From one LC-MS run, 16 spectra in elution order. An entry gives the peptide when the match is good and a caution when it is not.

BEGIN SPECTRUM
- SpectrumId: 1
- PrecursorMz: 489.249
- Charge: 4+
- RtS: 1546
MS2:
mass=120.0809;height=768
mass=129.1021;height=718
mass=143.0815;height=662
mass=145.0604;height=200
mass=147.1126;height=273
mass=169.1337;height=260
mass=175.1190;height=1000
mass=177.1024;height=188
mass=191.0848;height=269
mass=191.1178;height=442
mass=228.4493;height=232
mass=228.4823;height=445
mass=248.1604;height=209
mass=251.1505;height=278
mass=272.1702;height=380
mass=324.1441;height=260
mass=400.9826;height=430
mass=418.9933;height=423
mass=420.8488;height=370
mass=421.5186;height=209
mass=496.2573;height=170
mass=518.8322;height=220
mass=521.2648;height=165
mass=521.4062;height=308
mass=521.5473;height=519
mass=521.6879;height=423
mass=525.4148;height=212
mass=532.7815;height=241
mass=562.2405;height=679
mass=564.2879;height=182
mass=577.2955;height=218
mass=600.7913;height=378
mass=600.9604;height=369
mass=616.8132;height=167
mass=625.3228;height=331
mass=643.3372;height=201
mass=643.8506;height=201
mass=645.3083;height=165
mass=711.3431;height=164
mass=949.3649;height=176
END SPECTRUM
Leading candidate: GSPVHIHPSSALHEQETK (confidence 60%) / something unlisted (confidence 40%)
Peak identities: 129.1021 y1-H2O, 147.1126 y1, 248.1604 y2, 145.0604 b2

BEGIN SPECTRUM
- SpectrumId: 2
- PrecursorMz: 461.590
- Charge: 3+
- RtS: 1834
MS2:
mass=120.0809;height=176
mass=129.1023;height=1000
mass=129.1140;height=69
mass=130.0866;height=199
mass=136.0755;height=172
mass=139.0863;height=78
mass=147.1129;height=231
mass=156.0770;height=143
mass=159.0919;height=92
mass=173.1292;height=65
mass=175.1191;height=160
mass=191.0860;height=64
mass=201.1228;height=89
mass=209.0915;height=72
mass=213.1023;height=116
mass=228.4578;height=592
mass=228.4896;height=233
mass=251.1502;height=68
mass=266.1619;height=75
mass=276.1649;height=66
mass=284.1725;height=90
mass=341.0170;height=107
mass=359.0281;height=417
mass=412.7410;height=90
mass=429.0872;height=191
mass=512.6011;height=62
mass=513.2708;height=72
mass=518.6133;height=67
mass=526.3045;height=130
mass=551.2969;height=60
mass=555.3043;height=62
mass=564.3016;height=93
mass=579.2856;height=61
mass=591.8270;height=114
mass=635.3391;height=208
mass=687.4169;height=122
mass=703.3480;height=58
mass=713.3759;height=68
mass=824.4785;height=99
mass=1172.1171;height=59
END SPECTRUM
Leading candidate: LSMGGLHSSRPLK (confidence 99%)
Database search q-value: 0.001 | Source protein: RBPJ-interacting and tubulin-associated protein 1 (RITA1, Q96K30)
Peak identities: 129.1023 y1-H2O, 147.1129 y1, 635.3391 y12++, 130.0866 y1-NH3, 526.3045 y10++, 687.4169 y6, 591.8270 y11++, 824.4785 y7, 412.7410 y7++, 201.1228 b2, 129.1140 imm. R, 173.1292 a2

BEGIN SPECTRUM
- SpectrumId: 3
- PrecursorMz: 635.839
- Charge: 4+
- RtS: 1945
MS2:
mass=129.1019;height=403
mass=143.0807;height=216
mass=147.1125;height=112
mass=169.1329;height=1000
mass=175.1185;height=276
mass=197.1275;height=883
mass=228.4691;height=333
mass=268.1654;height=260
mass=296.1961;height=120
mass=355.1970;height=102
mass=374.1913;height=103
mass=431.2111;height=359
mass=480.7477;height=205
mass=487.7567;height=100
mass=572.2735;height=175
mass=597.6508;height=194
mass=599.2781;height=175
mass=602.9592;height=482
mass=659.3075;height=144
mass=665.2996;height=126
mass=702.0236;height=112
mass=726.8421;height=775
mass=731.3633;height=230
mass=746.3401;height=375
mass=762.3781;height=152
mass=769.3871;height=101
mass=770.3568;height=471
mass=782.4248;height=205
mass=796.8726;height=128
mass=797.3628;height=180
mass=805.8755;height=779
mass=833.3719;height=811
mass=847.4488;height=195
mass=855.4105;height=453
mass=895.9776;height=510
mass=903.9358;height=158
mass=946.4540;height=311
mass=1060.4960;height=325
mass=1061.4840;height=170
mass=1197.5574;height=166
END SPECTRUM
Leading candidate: AALTQQHPPVTNGDTVKGHGSGLVR (confidence 60%) / something unlisted (confidence 40%)
Peak identities: 895.9776 y18++, 175.1185 y1, 143.0807 b2, 782.4248 y8, 847.4488 b8, 597.6508 y18+++
Probable co-eluting peptide: VPVASPSAHNISSSGGAPDR [z=3] - 197.1275 b2, 296.1961 b3, 572.2735 y6, 659.3075 y7, 746.3401 y8, 833.3719 y9, 946.4540 y10, 1060.4960 y11, 1197.5574 y12

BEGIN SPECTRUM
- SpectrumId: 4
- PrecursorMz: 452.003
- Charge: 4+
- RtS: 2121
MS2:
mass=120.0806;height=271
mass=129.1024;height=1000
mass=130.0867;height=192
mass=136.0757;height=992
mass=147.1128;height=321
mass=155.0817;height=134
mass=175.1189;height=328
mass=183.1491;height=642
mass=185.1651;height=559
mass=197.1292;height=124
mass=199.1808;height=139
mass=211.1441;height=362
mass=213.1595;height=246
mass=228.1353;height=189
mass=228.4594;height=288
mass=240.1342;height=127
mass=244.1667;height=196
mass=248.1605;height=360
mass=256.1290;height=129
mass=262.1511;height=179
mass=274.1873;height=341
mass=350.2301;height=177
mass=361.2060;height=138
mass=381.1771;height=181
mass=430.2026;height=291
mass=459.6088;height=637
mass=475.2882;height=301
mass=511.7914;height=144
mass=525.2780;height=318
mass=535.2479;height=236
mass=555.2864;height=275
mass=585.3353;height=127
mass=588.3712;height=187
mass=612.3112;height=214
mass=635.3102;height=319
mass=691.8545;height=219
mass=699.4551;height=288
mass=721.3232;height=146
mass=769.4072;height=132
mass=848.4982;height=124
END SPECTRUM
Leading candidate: VLPLIGSQEQKSPGSHK (confidence 90%)
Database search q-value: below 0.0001 | Source protein: Isoform 3 of Kinesin-like protein KIF1B (KIF1B, O60333-3)
Peak identities: 129.1024 y1-H2O, 185.1651 a2, 147.1128 y1, 635.3102 y12++, 525.2780 y5, 213.1595 b2, 691.8545 y13++, 612.3112 y6, 130.0867 y1-NH3

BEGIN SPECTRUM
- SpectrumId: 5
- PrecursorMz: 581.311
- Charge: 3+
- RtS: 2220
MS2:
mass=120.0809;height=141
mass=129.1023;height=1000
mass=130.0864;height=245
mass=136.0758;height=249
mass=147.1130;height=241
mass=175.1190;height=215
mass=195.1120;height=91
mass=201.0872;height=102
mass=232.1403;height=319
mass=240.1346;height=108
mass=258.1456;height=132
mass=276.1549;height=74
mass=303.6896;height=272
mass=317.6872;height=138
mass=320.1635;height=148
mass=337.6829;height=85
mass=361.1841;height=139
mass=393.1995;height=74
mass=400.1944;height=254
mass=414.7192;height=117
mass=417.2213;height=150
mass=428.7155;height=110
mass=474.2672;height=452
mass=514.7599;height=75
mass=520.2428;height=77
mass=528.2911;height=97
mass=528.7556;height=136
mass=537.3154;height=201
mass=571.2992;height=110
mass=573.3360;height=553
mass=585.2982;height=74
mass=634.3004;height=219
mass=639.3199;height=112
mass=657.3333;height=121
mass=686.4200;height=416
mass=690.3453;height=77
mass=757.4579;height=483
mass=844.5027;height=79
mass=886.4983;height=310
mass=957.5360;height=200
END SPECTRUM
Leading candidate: RQDKEQAEALVLEGR (confidence 99%)
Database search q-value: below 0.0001 | Source protein: Zinc finger protein 142 (ZNF142, P52746)
Peak identities: 573.3360 y5, 757.4579 y7, 474.2672 y4, 686.4200 y6, 232.1403 y2, 886.4983 y8, 400.1944 b3, 175.1190 y1, 957.5360 y9, 320.1635 b5-H2O++, 361.1841 y3, 528.7556 b9++, 258.1456 KE internal, 657.3333 b5, 639.3199 b5-H2O, 428.7155 b7++, 240.1346 KE-H2O internal, 201.0872 AE internal, 528.2911 b4, 520.2428 b9-NH3++, 393.1995 b6++, 585.2982 b10++

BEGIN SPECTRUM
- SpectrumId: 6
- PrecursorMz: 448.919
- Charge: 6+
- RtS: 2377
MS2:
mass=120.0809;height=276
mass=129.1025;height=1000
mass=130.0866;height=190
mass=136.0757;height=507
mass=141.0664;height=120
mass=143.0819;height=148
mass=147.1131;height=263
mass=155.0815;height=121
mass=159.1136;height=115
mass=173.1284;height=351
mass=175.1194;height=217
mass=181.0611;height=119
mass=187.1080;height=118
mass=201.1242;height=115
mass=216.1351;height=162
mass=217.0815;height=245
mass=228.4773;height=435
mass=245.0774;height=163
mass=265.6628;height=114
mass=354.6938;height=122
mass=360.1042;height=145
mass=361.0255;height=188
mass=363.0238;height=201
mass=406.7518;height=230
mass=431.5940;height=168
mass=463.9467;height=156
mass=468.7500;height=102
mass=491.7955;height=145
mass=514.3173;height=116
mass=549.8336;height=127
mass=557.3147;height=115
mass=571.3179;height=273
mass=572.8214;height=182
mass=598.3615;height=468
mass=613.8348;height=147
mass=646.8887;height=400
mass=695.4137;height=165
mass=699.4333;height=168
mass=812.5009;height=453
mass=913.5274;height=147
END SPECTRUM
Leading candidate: AADEDVFRKPGLPPPASKPLRPTTK (confidence 90%)
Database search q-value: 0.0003 | Source protein: Probable helicase senataxin (SETX, Q7Z333)
Peak identities: 129.1025 y1-H2O, 598.3615 y11++, 812.5009 y7, 646.8887 y12++, 120.0809 imm. F, 147.1131 y1, 406.7518 y7++, 130.0866 y1-NH3, 431.5940 y12+++, 695.4137 y13++, 463.9467 y13+++, 143.0819 b2, 360.1042 DED internal, 549.8336 y10++, 514.3173 y9++

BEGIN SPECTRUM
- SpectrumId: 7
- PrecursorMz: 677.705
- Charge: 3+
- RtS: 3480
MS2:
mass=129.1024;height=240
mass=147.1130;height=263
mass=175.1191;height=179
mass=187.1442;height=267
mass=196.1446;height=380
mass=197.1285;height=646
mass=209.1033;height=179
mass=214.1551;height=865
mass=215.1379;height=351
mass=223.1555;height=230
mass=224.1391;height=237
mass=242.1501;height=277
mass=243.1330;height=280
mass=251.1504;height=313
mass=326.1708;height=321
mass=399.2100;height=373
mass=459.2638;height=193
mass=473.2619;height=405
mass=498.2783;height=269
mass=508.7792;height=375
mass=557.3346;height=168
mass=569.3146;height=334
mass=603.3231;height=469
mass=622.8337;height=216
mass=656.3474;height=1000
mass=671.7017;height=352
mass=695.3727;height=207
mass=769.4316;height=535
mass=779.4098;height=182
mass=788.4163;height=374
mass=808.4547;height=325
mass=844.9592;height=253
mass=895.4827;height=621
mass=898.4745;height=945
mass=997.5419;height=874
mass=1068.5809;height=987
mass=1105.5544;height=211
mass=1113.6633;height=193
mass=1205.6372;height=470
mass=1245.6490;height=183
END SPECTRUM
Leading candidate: QLTLEQLHAVEISAVHSR (confidence 99%)
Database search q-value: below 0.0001 | Source protein: Tudor-interacting repair regulator protein (NUDT16L1, Q9BRJ7)
Peak identities: 656.3474 y6, 1068.5809 y10, 898.4745 y8, 997.5419 y9, 214.1551 a2, 197.1285 LT-H2O internal, 895.4827 y16++, 769.4316 y7, 1205.6372 y11, 603.3231 y11++, 473.2619 b8-H2O++, 508.7792 b9-H2O++, 788.4163 y14++, 399.2100 y3, 671.7017 precursor-H2O+++, 215.1379 LT internal, 569.3146 y5, 808.4547 b7-H2O, 326.1708 b3-NH3, 251.1504 LH internal, 243.1330 LE internal, 242.1501 b2, 498.2783 y4, 187.1442 LT-CO internal, 844.9592 y15++, 224.1391 b2-H2O, 223.1555 LH-CO internal, 622.8337 b11-H2O++, 695.3727 b6-H2O, 1245.6490 b11-NH3, 779.4098 y14-H2O++, 175.1191 y1, 209.1033 HA internal

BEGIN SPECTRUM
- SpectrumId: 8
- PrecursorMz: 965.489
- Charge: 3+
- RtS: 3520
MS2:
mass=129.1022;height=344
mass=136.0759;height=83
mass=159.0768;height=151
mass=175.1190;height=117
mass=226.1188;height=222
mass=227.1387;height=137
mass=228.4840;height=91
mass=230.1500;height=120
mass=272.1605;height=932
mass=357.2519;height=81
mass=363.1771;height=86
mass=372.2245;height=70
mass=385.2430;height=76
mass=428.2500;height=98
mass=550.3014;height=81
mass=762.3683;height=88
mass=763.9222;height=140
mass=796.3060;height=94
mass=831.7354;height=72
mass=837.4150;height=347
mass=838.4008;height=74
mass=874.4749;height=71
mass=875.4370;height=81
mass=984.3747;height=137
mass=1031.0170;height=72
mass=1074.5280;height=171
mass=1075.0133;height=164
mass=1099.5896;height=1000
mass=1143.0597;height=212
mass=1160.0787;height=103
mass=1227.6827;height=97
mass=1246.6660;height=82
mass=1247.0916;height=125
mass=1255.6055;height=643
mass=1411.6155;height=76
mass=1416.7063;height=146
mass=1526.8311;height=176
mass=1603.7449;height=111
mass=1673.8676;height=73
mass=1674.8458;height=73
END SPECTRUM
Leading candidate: SALIPQHSAGCDSTPTTKPQWSLELAR (confidence 90%)
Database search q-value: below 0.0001 | Source protein: Transcription initiation factor TFIID subunit 2 (TAF2, Q6P1X5)
Peak identities: 1099.5896 y9, 272.1605 b3, 1255.6055 y23++, 226.1188 PQ internal, 1143.0597 y21++, 1526.8311 y13, 1074.5280 y20++, 159.0768 b2, 763.9222 y13++, 1247.0916 y23-NH3++, 230.1500 TK internal, 175.1190 y1, 428.2500 PTTK internal, 1227.6827 y10, 363.1771 PQH internal, 550.3014 y9++, 357.2519 a4, 385.2430 b4, 1031.0170 y19++, 874.4749 y7

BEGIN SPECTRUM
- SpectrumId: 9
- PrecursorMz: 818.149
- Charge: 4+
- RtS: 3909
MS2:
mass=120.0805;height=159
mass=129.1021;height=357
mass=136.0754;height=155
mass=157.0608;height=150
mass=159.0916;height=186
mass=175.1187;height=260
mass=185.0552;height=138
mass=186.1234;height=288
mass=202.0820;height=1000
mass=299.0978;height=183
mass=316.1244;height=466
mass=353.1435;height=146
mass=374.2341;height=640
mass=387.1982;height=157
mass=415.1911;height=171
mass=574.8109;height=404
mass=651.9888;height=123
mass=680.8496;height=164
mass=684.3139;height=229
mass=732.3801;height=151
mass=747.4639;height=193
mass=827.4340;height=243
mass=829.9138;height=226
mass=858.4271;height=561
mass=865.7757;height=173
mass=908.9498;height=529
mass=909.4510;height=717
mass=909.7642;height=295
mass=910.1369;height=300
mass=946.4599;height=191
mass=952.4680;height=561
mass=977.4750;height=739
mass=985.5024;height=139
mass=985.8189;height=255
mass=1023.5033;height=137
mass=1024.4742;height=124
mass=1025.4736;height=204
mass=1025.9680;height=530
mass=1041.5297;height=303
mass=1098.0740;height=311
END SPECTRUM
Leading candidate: SNNVEMDWVLKHTGPNSPDTANDGFVRLR (confidence 99%)
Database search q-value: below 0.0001 | Source protein: Heterogeneous nuclear ribonucleoprotein H (HNRNPH1, P31943)
Peak identities: 202.0820 b2, 977.4750 y18++, 909.4510 y24+++, 374.2341 y6++, 952.4680 y25+++, 858.4271 y16++, 908.9498 y17++, 316.1244 b3, 574.8109 y10++, 1098.0740 y20++, 1041.5297 y19++, 175.1187 y1, 827.4340 y22+++, 829.9138 y15++, 747.4639 y6, 159.0916 imm. W, 299.0978 b3-NH3, 865.7757 y23+++, 415.1911 b4, 680.8496 y12++, 120.0805 imm. F, 387.1982 a4, 732.3801 y20+++, 185.0552 b2-NH3, 1023.5033 y27+++, 651.9888 y18+++

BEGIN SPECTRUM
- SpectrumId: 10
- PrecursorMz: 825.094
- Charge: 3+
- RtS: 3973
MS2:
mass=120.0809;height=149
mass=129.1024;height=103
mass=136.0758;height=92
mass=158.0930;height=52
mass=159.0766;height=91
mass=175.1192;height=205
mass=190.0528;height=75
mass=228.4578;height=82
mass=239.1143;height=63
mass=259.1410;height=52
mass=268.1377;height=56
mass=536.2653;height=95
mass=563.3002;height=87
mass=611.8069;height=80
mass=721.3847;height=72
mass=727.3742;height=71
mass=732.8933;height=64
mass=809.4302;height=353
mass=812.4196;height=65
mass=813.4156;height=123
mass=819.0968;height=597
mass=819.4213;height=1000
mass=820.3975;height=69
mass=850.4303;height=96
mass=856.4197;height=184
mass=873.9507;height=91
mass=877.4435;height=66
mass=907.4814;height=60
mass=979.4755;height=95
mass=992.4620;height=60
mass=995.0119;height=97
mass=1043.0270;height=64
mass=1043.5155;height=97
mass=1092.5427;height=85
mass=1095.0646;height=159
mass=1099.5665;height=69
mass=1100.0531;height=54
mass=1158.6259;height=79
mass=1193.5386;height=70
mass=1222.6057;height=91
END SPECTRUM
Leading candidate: QRAELEELRQQLEESSSALTR (confidence 99%)
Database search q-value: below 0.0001 | Source protein: Centrosomal protein of 131 kDa (CEP131, Q9UPN4)
Peak identities: 819.4213 precursor-NH3+++, 819.0968 precursor-H2O+++, 809.4302 y14++, 175.1192 y1, 856.4197 b7, 1095.0646 y19++, 995.0119 y17++, 850.4303 y8, 979.4755 y9, 159.0766 SA internal, 873.9507 y15++, 563.3002 b9++, 1092.5427 y10, 721.3847 y7, 727.3742 b6, 1099.5665 b19++, 812.4196 b13++, 1043.0270 b18++, 268.1377 b2-NH3, 259.1410 y2-NH3, 158.0930 y1-NH3

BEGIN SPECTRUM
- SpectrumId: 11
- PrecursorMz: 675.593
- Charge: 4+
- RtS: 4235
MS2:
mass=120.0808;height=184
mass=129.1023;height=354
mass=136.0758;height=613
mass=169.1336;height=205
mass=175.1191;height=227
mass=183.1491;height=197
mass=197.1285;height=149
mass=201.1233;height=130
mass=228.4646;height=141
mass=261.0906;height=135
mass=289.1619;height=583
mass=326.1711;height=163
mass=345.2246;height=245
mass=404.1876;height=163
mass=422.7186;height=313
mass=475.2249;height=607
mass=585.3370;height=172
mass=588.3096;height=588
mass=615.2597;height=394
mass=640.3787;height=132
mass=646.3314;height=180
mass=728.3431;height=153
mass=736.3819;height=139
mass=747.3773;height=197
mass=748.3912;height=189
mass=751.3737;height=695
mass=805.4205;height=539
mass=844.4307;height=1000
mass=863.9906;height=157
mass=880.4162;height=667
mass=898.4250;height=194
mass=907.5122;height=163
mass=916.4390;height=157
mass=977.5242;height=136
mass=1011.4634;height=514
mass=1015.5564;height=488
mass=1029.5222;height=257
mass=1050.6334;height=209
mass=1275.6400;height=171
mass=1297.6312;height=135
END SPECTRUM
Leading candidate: TKVENGEGTIPVESSDIVPTWDGIR (confidence 90%)
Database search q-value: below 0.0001 | Source protein: Double-stranded RNA-specific adenosine deaminase (ADAR, P55265)
Peak identities: 844.4307 y7, 615.2597 PVESSD internal, 422.7186 y7++, 1029.5222 b10, 345.2246 y3, 175.1191 y1, 747.3773 y6, 898.4250 b9-H2O, 646.3314 y5, 326.1711 PVE internal, 916.4390 b9

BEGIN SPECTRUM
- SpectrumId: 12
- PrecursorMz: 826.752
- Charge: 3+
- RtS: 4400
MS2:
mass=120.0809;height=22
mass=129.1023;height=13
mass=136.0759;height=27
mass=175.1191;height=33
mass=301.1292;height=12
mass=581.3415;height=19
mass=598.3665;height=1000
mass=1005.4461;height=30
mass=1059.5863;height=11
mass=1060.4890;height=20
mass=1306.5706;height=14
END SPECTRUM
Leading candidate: YHPTAGSYQLQFALQQLEQQK (confidence 60%) / something unlisted (confidence 40%)
Peak identities: 1005.4461 b9, 136.0759 imm. Y, 120.0809 imm. F, 129.1023 y1-H2O, 301.1292 b2

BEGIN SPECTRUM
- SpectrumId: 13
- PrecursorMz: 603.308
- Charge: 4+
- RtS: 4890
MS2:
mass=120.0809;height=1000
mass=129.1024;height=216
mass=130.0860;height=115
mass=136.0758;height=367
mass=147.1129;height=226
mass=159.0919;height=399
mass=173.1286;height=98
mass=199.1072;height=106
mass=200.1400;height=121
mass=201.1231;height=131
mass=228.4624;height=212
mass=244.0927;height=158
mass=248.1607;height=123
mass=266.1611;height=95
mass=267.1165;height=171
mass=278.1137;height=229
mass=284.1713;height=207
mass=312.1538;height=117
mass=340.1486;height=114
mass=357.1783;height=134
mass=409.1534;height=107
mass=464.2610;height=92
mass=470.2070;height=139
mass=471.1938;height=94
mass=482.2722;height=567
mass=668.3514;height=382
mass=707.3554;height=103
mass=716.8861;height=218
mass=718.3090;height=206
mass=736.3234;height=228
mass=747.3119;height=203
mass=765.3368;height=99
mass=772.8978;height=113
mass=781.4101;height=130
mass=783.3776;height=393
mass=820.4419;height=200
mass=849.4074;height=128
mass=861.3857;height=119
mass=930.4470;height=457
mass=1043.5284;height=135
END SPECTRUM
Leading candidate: ERDFTSLENTVEERLTELTK (confidence 90%)
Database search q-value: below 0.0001 | Source protein: Cytoskeleton-associated protein 4 (CKAP4, Q07065)
Peak identities: 120.0809 imm. F, 736.3234 b6, 147.1129 y1, 716.8861 y12++, 129.1024 y1-H2O, 718.3090 b6-H2O, 781.4101 y13++, 849.4074 b7, 248.1607 y2, 130.0860 y1-NH3, 772.8978 y13-NH3++
Probable co-eluting peptide: QDIMYNLFDWPTHK [z=3] - 244.0927 b2, 284.1713 y2, 357.1783 b3, 482.2722 y4, 668.3514 y5, 783.3776 y6, 930.4470 y7, 1043.5284 y8

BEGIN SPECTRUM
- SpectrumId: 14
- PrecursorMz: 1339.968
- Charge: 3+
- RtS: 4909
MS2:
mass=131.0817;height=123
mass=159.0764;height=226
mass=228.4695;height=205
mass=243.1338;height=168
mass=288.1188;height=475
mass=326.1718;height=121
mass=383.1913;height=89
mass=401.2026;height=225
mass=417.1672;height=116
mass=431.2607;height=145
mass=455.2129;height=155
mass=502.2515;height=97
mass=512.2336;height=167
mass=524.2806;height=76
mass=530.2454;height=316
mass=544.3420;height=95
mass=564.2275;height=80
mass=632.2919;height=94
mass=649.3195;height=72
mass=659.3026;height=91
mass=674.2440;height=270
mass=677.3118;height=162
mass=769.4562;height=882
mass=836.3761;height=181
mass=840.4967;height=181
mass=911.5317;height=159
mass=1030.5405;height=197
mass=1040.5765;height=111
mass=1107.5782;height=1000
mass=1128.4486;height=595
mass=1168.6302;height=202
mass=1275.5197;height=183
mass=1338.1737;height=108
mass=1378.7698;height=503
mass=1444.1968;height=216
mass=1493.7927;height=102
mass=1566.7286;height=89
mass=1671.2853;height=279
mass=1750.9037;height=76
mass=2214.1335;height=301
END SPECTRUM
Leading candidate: SAELEFPLDEPDSMGADPGPPDEKDPLGAEAAPGALGQVK (confidence 90%)
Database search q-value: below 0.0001 | Source protein: Microprocessor complex subunit DGCR8 (DGCR8, Q8WYQ5)
Peak identities: 1107.5782 y23++, 769.4562 y8, 1378.7698 y15, 288.1188 b3, 530.2454 b5, 2214.1335 y23, 1671.2853 y34++, 159.0764 b2, 401.2026 b4, 1444.1968 y30++, 1168.6302 y13, 1030.5405 y21++, 840.4967 y9, 243.1338 EL internal, 512.2336 b5-H2O, 677.3118 b6, 911.5317 y10, 455.2129 PLDE internal, 431.2607 y4, 131.0817 a2, 326.1718 PLD internal, 1040.5765 y11, 1493.7927 y16, 502.2515 a5, 544.3420 y5, 659.3026 b6-H2O, 383.1913 b4-H2O, 524.2806 PGALGQ internal, 649.3195 a6

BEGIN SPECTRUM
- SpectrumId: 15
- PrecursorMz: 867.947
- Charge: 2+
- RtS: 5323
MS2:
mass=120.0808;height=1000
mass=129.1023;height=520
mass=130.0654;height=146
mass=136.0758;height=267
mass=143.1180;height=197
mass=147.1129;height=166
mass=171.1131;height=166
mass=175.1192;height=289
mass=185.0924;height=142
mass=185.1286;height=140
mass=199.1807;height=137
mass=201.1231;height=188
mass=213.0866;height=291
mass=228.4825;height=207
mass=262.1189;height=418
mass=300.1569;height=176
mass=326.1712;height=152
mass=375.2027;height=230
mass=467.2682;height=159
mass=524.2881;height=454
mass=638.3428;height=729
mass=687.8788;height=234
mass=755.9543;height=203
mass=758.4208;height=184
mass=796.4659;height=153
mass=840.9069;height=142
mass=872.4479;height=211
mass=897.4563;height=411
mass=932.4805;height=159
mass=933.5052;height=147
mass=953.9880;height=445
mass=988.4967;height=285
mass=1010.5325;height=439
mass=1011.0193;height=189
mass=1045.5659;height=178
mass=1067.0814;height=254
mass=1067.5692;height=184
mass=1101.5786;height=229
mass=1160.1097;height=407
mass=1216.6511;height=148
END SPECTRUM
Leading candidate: FNLMQILQDNGNLSK (confidence 90%)
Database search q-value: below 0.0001 | Source protein: Tubulin polyglutamylase TTLL5 (TTLL5, Q6EMB2)
Peak identities: 120.0808 imm. F, 129.1023 y1-H2O, 262.1189 b2, 988.4967 y9, 375.2027 b3, 147.1129 y1

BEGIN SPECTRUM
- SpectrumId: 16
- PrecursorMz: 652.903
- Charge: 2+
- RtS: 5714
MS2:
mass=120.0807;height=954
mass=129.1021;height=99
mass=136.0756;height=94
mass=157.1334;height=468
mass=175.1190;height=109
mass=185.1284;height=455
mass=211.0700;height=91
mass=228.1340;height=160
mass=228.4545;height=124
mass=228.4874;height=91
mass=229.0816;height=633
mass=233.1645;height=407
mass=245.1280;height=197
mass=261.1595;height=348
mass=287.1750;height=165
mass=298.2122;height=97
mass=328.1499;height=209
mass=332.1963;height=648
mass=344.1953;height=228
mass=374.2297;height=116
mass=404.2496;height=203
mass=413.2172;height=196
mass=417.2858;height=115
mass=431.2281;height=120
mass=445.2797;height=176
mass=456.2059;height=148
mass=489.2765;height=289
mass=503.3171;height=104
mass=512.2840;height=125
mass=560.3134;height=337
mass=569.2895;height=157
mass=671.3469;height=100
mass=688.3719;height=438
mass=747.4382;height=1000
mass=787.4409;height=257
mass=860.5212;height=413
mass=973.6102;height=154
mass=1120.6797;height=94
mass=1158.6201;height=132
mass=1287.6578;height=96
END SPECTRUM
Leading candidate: ALFILPFVSVAK (confidence 99%)
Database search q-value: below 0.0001 | Source protein: DNA polymerase theta (POLQ, O75417)
Peak identities: 747.4382 y7, 120.0807 imm. F, 332.1963 b3, 157.1334 a2, 185.1284 b2, 860.5212 y8, 233.1645 LF-CO internal, 261.1595 LF internal, 344.1953 PFV internal, 404.2496 y4, 245.1280 PF internal, 445.2797 b4, 973.6102 y9, 431.2281 PFVS internal, 417.2858 a4, 503.3171 y5, 129.1021 y1-H2O, 1120.6797 y10

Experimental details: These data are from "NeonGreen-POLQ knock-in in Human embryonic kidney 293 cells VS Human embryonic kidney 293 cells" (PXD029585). The sample is from Homo sapiens. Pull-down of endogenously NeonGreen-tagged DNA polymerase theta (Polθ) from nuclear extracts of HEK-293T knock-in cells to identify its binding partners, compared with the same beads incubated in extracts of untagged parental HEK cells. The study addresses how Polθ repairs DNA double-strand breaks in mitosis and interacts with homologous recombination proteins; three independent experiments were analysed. Recorded for this sample: strain: HEK-293T; material: nuclear extract; extract: mNeonGreen-Trap immunoprecipitation. The proteins had been digested by trypsin. Instrument: Orbitrap Exploris 480, HCD.